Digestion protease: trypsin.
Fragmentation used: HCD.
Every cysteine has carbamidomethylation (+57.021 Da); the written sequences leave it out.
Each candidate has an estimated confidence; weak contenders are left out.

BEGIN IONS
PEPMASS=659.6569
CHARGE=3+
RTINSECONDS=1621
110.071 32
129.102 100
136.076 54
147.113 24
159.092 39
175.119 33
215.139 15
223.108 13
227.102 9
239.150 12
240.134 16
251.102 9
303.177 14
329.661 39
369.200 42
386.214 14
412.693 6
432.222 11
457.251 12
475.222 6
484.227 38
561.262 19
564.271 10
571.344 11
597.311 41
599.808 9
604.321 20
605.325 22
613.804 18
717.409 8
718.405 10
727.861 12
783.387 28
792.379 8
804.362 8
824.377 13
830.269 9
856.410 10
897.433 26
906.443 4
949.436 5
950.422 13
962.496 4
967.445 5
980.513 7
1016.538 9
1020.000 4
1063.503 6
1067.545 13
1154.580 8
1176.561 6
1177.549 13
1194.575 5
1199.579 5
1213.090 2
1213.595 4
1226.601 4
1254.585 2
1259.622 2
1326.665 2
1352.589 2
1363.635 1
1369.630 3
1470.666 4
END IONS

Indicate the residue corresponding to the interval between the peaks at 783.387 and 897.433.
Measured gap 114.046 versus residue mass 114.043: a match to asparagine (N).

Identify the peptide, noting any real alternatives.
QKLHTDDELNWLDHGR
Match probability: 0.99
Alternatives: none found

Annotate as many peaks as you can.
175.119 y1
369.200 y3
484.227 y4
597.311 y5
783.387 y6
897.433 y7
1254.585 y10
1470.666 y12
804.362 y13²⁺
967.445 b8
1194.575 b10
1352.589 y11-NH3
239.150 b2-H2O
240.134 b2-NH3
949.436 b8-H2O
950.422 b8-NH3
475.222 b8-H2O²⁺
1063.503 b9-NH3
1176.561 b10-H2O
1177.549 b10-NH3
1363.635 b11-NH3
110.071 immonium H
159.092 immonium W

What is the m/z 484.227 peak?
At m/z 484.227 the ion is y4, which denotes the last 4 residues (DHGR), charge 1+.

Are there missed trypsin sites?
The enzyme failed to cut after K2, giving a count of 1.